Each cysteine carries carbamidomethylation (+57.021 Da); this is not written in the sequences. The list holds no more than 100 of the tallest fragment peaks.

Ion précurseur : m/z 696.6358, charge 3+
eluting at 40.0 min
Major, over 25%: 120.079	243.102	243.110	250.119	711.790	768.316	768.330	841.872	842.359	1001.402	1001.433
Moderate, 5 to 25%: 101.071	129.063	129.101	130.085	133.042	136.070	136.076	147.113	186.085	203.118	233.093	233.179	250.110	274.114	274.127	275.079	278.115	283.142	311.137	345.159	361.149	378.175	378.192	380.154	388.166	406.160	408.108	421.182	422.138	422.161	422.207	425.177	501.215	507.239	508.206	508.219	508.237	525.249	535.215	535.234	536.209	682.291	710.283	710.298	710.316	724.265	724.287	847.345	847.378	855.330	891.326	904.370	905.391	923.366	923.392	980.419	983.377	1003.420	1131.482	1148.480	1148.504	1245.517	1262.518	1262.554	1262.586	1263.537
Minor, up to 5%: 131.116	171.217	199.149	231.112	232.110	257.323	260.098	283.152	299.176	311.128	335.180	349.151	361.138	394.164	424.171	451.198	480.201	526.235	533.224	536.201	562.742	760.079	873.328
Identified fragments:
mz,ion
147.113,y1 +K
335.180,y3 +GM
422.207,y4 +S
710.298,y6 +CQ
847.345,y7 +H
424.171,y7 2+
904.370,y8 +G
1001.433,y9 +P
501.215,y9 2+
1148.504,y10 +F
1262.554,y11 +N
711.790,y12 2+ +C
768.330,y13 2+ +L
841.872,y14 2+ +F
923.392,y15 2+ +Y
980.419,y16 2+ +N
129.063,b2 +GA
243.110,b3 +N
406.160,b4 +Y
129.101,y1-H2O
130.085,y1-NH3
533.224,y5-NH3
1131.482,y10-NH3
1245.517,y11-NH3
388.166,b4-H2O
535.234,b5-H2O
536.209,b5-NH3
923.366,b8-NH3
101.071,a2
378.175,a4
186.085,int. AN
250.119,int. NY-CO
274.127,int. LC
275.079,int. CN
278.115,int. NY
283.142,int. YF-CO
311.137,int. YF
349.151,int. ANY
425.177,int. NYF
120.079,imm(F)
133.042,imm(C(cam))
136.076,imm(Y)
1263.537,y11 iso1
Best match: GANYFLCNFPGHCQSGMK (99%)
Precursor error: +2.1 ppm | Backbone bonds with an ion: 14 of 17 | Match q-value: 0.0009 | Source protein: Phytocyanin domain-containing protein (VitviT2T_018583, A0ABY9CYG8) | Location: 100-117

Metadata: Sample from Vitis vinifera. The sample: material: leaf apoplastic fluid; extract: apoplastic proteins, methanol/ammonium acetate precipitated, in-gel trypsin digest. Proteins were proteolysed with trypsin. Instrument | TripleTOF 6600.